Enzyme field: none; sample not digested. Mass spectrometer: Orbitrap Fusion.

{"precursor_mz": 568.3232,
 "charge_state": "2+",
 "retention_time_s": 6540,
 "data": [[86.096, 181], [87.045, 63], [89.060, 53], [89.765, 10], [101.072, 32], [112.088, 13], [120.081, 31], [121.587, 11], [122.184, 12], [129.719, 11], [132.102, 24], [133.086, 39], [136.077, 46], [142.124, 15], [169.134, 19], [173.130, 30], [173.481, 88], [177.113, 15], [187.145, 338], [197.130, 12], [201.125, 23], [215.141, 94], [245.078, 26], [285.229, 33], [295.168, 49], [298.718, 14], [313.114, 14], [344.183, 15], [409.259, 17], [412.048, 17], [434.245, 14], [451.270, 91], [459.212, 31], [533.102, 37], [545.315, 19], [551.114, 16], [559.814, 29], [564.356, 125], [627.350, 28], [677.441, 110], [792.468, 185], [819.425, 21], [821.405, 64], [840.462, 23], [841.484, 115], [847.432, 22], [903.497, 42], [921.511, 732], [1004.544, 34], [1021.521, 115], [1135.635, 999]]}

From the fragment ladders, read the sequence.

The precursor, m/z 568.3232 with charge state 2+, has neutral mass 1134.632 Da.

y ions in order from the C-terminus, measured from water plus a proton (19.018):
y1 132.102: +113.084 = L/I
y2 295.168: +163.066 = Y
y3 451.270: +156.102 = R
y4 564.356: +113.086 = L/I
y5 677.441: +113.085 = L/I
y6 792.468: +115.027 = D
y7 921.511: +129.043 = E
The gap from the last y ion to the whole peptide (MH+) is 214.13, which corresponds to a gap that fits L/I + T (order open)

b-ion series, N-terminus onward, starting at 1.007 (a proton):
b2 215.141: +214.134 = a gap that fits L/I + T (order open)
b3 344.183: +129.042 = E
b4 459.212: +115.029 = D
b? 841.484: +382.272 = a gap of unknown composition
b? 1004.544: +163.060 = Y
From the final b ion to the full peptide (MH+, water subtracted): 113.08 = L/I

Together the steps give {214.134}EDLLRYL, with each open stretch written as its mass. Read L as L or I.

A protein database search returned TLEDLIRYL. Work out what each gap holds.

Gap 214.134 -> TL (214.132)
The peptide's calculated mass is 1134.628 Da.

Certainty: 99%
Ion assignments: y1+ +L (132.102) | y2+ +Y (295.168) | y3+ +R (451.270) | y4+ +I (564.356) | y5+ +L (677.441) | y6+ +D (792.468) | y7+ +E (921.511) | b2+ +TL (215.141) | b3+ +E (344.183) | b4+ +D (459.212) | b7+ +LIR (841.484) | b8+ +Y (1004.544) | y3-NH3+ (434.245) | y7-H2O+ (903.497) | b2-H2O+ (197.130) | a2+ (187.145) | p-NH3++ (559.814) | internal ED (245.078) | immonium L/I (86.096) | immonium R-NH3 (112.088) | immonium Y (136.077)